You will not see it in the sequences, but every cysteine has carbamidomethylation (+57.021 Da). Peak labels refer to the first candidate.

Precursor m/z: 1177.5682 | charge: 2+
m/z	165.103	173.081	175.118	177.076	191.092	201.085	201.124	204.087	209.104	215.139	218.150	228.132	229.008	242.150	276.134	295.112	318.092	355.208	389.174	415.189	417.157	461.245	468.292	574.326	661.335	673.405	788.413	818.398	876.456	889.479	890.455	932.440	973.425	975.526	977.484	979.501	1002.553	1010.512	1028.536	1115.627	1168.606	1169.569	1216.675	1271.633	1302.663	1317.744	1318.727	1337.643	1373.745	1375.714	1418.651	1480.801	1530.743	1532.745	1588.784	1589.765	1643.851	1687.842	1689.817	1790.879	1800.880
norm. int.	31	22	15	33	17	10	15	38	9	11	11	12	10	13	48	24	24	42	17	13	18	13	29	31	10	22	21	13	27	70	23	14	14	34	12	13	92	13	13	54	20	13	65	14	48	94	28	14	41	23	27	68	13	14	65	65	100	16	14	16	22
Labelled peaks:
175.118 y1 +R
461.245 y4 +QTG
574.326 y5 +L
673.405 y6 +V
788.413 y7 +D
889.479 y8 +T
1002.553 y9 +I
1115.627 y10 +L
1216.675 y11 +T
1317.744 y12 +T
1480.801 y13 +Y
1643.851 y14 +Y
1790.879 y15 +M(ox)
318.092 b3 +SDD
417.157 b4 +V
1010.512 y17-17(2+)
215.139 int. TL
242.150 int. LQ
295.112 int. FM(ox)
Call: SDDVFM(ox)YYTTLITDVLQTGR (prob. 0.99)
Elemental formula: C104H160N24O36S
Precursor mass error: +3.0 ppm
Cleavages seen: 15 of 19
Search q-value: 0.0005
Organism: Danio rerio
Measured neutral mass: 2353.122 Da
Residues the ladder does not order: S1-D3, Q17-G19

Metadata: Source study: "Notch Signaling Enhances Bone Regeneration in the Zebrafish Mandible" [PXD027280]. Taxonomy: Danio rerio. Protein digestion was performed with trypsin. Spectra were acquired on Q Exactive HF. Fragment peaks have been charge-reduced to 1+ wherever their charge could be determined.